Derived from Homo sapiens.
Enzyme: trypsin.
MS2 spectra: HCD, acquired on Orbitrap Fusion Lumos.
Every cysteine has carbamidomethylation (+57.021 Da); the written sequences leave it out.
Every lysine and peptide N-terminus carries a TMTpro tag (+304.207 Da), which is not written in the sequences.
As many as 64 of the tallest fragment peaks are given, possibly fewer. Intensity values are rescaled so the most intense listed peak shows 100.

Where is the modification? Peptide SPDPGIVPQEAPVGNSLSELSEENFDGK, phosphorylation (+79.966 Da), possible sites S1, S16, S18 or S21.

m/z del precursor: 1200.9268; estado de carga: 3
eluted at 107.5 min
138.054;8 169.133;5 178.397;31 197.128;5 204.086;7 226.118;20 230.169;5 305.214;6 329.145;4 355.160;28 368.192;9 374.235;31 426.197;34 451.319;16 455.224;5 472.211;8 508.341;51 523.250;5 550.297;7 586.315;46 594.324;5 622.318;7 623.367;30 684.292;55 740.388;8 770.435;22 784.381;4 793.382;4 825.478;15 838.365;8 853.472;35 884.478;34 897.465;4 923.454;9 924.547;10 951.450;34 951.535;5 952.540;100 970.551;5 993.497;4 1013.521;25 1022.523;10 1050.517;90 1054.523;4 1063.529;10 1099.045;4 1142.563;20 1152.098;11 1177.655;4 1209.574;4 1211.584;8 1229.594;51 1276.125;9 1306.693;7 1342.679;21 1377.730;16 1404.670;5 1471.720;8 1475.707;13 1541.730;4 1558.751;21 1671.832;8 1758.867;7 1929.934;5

Judged by b3 at 684.292, b6 at 951.450 and b7 at 1050.517, the fit is to S1 and not to S16. Take b3 at 684.292, b6 at 951.450 and b7 at 1050.517: this evidence fits S1 and not S18. The observation of b3 at 684.292, b7 at 1050.517 and y8 at 1229.594 is consistent with S1 and inconsistent with S21. Site assignment: S1 (S[Phospho]PDPGIVPQEAPVGNSLSELSEENFDGK).

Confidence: 0.99
Assigned peaks: 451.319 -> y1 | 508.341 -> y2 | 623.367 -> y3 | 770.435 -> y4 | 884.478 -> y5 | 1013.521 -> y6 | 1142.563 -> y7 | 1229.594 -> y8 | 1342.679 -> y9 | 1471.720 -> y10 | 1558.751 -> y11 | 1758.867 -> y13 | 1063.529 -> y17 2+ | 1099.045 -> y18 2+ | 1276.125 -> y21 2+ | 472.211 -> b1 | 684.292 -> b3 | 838.365 -> b5 | 951.450 -> b6 | 1050.517 -> b7 | 1404.670 -> b10 | 1475.707 -> b11 | 1671.832 -> b13 | 1929.934 -> b16 | 1211.584 -> y8-H2O | 1541.730 -> y11-NH3 | 1054.523 -> y17-H2O 2+ | 586.315 -> b3-H3PO4 | 740.388 -> b5-H3PO4 | 853.472 -> b6-H3PO4 | 952.540 -> b7-H3PO4 | 1177.655 -> b9-H3PO4 | 1306.693 -> b10-H3PO4 | 1377.730 -> b11-H3PO4 | 923.454 -> a6 | 1022.523 -> a7 | 169.133 -> internal VP-CO | 197.128 -> internal VP | 226.118 -> internal PQ | 329.145 -> internal QEA | 355.160 -> internal PQE | 368.192 -> internal PVGN | 426.197 -> internal PQEA | 455.224 -> internal PVGNS | 523.250 -> internal PQEAP | 622.318 -> internal PQEAPV | 305.214 -> cleaved tag